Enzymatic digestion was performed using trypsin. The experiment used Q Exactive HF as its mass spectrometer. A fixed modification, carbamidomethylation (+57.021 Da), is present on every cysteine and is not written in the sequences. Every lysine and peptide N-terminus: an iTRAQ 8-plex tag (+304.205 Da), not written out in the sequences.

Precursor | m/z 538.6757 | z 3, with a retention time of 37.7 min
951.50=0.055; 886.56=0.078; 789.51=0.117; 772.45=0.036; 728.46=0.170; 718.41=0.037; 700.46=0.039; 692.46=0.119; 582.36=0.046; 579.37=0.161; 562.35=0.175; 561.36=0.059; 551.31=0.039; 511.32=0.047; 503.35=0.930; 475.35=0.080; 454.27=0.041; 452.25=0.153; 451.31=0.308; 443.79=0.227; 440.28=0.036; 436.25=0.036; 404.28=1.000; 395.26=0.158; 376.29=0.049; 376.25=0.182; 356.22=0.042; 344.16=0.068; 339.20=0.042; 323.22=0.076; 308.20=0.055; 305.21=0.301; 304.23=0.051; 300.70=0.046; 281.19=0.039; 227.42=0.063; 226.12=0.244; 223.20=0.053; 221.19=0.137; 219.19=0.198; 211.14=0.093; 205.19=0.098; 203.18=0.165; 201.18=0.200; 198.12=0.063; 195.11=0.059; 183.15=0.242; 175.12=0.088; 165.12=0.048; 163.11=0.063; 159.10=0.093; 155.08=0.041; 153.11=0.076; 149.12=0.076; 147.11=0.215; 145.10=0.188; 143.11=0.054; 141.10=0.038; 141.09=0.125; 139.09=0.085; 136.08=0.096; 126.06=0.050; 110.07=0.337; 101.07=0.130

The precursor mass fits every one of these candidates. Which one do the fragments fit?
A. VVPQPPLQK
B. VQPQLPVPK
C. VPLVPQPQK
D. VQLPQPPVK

Selected: A, VVPQPPLQK. Matching the b and y ions to the spectrum gives 10 for A, 2 for B, 3 for C and 2 for D.

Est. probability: 99%
Peak assignments: 451.31: y1, 579.37: y2, 692.46: y3, 789.51: y4, 395.26: y4^2+, 886.56: y5, 443.79: y5^2+, 404.28: b1, 503.35: b2, 728.46: b4, 561.36: y2-H2O, 562.35: y2-NH3, 475.35: a2, 700.46: a4, 183.15: int. PL-CO, 195.11: int. PP, 198.12: int. PQ-CO, 211.14: int. PL, 226.12: int. PQ, 339.20: int. PLQ, 436.25: int. QPPL, 101.07: immonium Q, 305.21: cleaved tag